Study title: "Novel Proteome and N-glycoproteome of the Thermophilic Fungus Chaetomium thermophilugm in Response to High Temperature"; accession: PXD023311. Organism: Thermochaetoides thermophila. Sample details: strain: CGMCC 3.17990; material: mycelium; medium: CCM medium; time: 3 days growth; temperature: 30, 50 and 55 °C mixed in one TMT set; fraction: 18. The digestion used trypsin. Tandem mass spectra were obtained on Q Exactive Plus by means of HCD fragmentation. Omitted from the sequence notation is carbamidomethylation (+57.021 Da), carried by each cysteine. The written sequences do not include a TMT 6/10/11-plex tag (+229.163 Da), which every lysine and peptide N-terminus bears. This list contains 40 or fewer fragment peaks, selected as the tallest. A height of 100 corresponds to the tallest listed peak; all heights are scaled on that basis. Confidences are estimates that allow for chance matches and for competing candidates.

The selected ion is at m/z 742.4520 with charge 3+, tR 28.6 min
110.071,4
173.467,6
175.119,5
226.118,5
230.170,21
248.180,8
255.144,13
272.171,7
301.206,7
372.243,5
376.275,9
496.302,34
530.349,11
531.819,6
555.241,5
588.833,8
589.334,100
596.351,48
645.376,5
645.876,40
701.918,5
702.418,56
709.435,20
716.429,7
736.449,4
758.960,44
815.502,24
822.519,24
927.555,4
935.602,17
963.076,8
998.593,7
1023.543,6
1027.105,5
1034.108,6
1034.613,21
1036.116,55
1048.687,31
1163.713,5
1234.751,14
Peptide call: AAFKDADIIIIPAGVPR
Chance of being right: 99%
Mods: only the fixed ones
Formula: C98[13C]8H175N23[15N]2O26
Precursor error: -0.3 ppm
Bonds covered: 11 of 16
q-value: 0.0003
Organism: Chaetomium thermophilum
Stretches of unproven order: F3-D5, P12-V15
Peak assignments: 589.334 (b7++), 702.418 (b9++), 596.351 (y6), 758.960 (b10++), 645.876 (b8++), 496.302 (b5++), 1048.687 (y10), 815.502 (b11++), 822.519 (y8), 230.170 (tag ion), 709.435 (y7), 935.602 (y9), 1234.751 (y12), 255.144 (y2-NH3), 963.076 (y16++), 301.206 (b1), 272.171 (y2), 531.819 (b6++), 226.118 (internal PAG), 1163.713 (y11), 372.243 (b2), 175.119 (y1), 927.555 (y15++), 736.449 (parent-H2O+++)